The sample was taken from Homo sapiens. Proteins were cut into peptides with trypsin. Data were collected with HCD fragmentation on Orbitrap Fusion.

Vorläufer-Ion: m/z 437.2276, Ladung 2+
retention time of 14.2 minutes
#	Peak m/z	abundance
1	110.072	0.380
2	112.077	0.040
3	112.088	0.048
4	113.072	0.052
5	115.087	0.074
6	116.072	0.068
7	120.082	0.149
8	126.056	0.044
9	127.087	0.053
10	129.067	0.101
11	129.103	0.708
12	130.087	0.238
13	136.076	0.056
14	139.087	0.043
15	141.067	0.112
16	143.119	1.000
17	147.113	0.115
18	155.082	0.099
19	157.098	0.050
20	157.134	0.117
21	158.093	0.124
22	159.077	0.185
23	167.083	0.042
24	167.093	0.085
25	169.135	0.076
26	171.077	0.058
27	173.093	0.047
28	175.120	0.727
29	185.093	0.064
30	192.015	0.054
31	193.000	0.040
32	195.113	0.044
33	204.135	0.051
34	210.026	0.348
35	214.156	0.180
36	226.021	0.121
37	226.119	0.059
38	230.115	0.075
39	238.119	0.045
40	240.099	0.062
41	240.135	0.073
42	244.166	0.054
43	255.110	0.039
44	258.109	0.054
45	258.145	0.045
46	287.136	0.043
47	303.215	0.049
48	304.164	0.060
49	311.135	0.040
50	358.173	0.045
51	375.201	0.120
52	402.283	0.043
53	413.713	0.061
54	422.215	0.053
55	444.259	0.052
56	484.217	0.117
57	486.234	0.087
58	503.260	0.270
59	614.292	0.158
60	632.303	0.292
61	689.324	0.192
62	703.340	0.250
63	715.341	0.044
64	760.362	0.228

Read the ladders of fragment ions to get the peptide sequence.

Since the precursor at m/z 437.2276 has charge 2+, its neutral mass is 872.441 Da.

The y ladder begins at 19.018 (water plus a proton) and is read from the C-terminus:
y1 175.120: +156.102 = R
y2 304.164: +129.044 = E
y4 503.260: +199.096 = a gap (could be A + Q, in either order)
y5 632.303: +129.043 = E
y6 760.362: +128.059 = Q
From the last y ion to the whole peptide (MH+): 113.09 = L/I

Partial sequence: LQE(199.096 Da)ER. Leu and Ile weigh the same, so both are written L.

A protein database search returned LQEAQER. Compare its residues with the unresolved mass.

199.096: AQ, 199.096 by calculation
The peptide's calculated mass is 872.435 Da.

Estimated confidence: fairly confident
Not ruled out: LQEQAER (doubtful)
Assignments, assuming the first: [(112.088, "imm R-NH3"), (158.093, "y(1)-NH3"), (175.120, "y(1)"), (214.156, "a(2)"), (287.136, "y(2)-NH3"), (304.164, "y(2)"), (486.234, "y(4)-NH3"), (503.260, "y(4)"), (614.292, "y(5)-H2O"), (632.303, "y(5)"), (760.362, "y(6)")]